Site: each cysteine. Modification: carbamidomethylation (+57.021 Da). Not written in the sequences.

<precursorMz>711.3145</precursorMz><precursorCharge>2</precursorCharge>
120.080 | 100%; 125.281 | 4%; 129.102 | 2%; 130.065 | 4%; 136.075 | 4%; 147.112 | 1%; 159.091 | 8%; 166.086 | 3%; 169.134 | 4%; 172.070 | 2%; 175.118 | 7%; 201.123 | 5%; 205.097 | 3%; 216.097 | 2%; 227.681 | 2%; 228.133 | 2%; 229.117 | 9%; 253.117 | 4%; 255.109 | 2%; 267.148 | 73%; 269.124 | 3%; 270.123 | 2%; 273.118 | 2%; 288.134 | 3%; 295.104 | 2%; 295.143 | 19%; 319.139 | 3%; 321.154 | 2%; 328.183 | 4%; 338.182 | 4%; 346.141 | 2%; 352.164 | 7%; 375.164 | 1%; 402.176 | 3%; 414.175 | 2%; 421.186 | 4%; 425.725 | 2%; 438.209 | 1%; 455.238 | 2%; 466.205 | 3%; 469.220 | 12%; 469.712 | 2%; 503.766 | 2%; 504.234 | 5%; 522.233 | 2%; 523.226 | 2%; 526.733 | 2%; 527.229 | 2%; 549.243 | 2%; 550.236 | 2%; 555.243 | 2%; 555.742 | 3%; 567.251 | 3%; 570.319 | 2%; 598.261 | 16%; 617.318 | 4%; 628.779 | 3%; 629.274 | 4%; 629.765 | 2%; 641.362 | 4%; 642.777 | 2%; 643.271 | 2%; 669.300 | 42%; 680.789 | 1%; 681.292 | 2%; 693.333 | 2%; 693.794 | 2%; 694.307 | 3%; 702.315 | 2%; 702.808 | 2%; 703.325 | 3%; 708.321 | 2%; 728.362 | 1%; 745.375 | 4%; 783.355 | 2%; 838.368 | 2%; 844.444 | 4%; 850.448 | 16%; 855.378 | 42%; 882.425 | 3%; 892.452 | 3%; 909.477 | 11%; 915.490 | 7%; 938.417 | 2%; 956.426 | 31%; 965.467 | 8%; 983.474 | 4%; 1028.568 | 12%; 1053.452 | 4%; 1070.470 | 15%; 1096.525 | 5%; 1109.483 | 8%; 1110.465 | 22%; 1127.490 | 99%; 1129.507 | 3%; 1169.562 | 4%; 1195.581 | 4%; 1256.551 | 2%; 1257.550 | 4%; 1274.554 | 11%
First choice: FFGNTWAEMYR, probability 0.99
Chemical formula: C67H88N16O17S
Error: -6.3 ppm
Share of listed intensity explained: 74%
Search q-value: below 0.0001
Protein's organism: Homo sapiens
Precursor neutral mass: 1420.614 Da
Ions assigned: [(120.080, "imm. F"), (136.075, "imm. Y"), (159.091, "imm. W"), (172.070, "internal-GN"), (175.118, "y1"), (205.097, "internal-FG"), (216.097, "internal-NT"), (255.109, "internal-GNT-H2O"), (267.148, "a2"), (270.123, "internal-TW-H2O"), (273.118, "internal-GNT"), (288.134, "internal-TW"), (295.143, "b2"), (319.139, "internal-FGN"), (321.154, "y2-NH3"), (338.182, "y2"), (352.164, "b3"), (402.176, "internal-NTW"), (438.209, "a4"), (466.205, "b4"), (469.220, "y3"), (469.712, "y7-H2O^2+"), (526.733, "y8-H2O^2+"), (527.229, "y8-NH3^2+"), (549.243, "b5-H2O"), (555.243, "y9-H2O^2+"), (555.742, "y9-H2O^2+ iso1"), (567.251, "b5"), (598.261, "y4"), (628.779, "y10-H2O^2+"), (629.274, "y10-NH3^2+"), (669.300, "y5"), (702.315, "precursor-H2O^2+"), (702.808, "precursor-NH3^2+"), (855.378, "y6"), (938.417, "y7-H2O"), (956.426, "y7"), (1070.470, "y8"), (1109.483, "y9-H2O"), (1110.465, "y9-NH3"), (1127.490, "y9"), (1256.551, "y10-H2O"), (1274.554, "y10")]
Probable co-eluting peptide: LGGLTQAPGNPVLAVQINQDK, charge 3, m/z 711.72; its peaks: y1 147.112, b3 228.133, b6 570.319, b7 641.362, y7 844.444, b10 909.477, y8 915.490, y9 1028.568

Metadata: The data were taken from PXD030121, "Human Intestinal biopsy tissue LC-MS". Species: Homo sapiens. Sample details: material: colon biopsy tissue; clinical group: severe ulcerative colitis; treatment: none (no infliximab history). Proteolysis: trypsin. Precursors were fragmented using HCD; instrument: Orbitrap Exploris 480.